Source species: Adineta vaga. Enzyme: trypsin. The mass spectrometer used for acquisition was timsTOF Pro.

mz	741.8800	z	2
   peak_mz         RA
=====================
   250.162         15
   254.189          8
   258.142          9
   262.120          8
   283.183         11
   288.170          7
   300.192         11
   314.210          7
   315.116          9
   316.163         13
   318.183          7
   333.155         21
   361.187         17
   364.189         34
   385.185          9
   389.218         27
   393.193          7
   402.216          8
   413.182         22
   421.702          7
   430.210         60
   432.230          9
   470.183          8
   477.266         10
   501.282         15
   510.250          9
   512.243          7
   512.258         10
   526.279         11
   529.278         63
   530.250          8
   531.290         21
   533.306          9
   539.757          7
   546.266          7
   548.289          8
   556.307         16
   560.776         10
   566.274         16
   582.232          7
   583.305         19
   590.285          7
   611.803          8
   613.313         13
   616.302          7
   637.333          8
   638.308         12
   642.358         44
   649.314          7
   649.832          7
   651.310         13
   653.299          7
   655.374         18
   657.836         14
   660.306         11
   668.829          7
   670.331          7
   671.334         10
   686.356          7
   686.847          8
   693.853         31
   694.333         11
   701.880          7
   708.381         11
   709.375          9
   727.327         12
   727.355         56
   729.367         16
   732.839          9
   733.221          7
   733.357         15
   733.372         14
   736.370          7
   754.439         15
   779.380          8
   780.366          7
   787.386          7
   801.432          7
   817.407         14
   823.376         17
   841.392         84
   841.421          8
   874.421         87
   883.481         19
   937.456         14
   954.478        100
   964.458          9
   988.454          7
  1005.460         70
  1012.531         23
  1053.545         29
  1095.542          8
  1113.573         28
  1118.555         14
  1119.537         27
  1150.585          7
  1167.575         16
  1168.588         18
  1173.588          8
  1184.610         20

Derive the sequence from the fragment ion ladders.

The precursor ion (m/z 741.8800, charge 2+) has a neutral mass of 1481.745 Da.

The y series is read from the C-terminus and starts from water plus a proton (19.018):
y? 318.183: +299.165 = a gap that may be L/I + W (this step gives no order)
y? 389.218: +71.035 = A
y? 526.279: +137.061 = H
y? 613.313: +87.034 = S
y? 670.331: +57.018 = G
y? 727.355: +57.024 = G
y? 841.392: +114.037 = N
y? 954.478: +113.086 = L/I
y? 1053.545: +99.067 = V
y? 1167.575: +114.030 = N
Last y -> MH+ (whole peptide): 315.18 = a gap of unknown composition

b series, N-terminal residue first, counted from a proton (1.007):
b? 316.163: +315.156 = a gap of unknown composition
b? 430.210: +114.047 = N
b? 529.278: +99.068 = V
b? 642.358: +113.080 = L/I

Sequence with mass gaps: (315.156 Da)NVLNGGSHA(299.165 Da). Leu and Ile weigh the same, so both are written L.

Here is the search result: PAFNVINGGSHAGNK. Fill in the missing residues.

PAF accounts for the 315.156 gap (calc. 315.158).
GNK accounts for the 299.165 gap (calc. 299.159).
Total: 1481.738 Da calculated, 1481.745 Da from the precursor.

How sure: firm
Fragment annotation:
y10	954.478
y9	841.392
b5	529.278
b4	430.210
y8	727.355
b6	642.358
y11	1053.545
y4	389.218
b4-NH3	413.182
int(AFN)	333.155
y12 13C	1168.588
y9-H2O	823.376
int(FNV)	361.187
y12	1167.575
a5	501.282
p-NH3²⁺	733.357
y13²⁺	657.836
y10-NH3	937.456
y6	613.313
b3	316.163
y5	526.279
b14-NH3²⁺	660.306
b5-NH3	512.258
b13²⁺	611.803
a4	402.216
y13-NH3²⁺	649.314
b14²⁺	668.829
a3	288.170
y7	670.331
y3	318.183
y7-NH3	653.299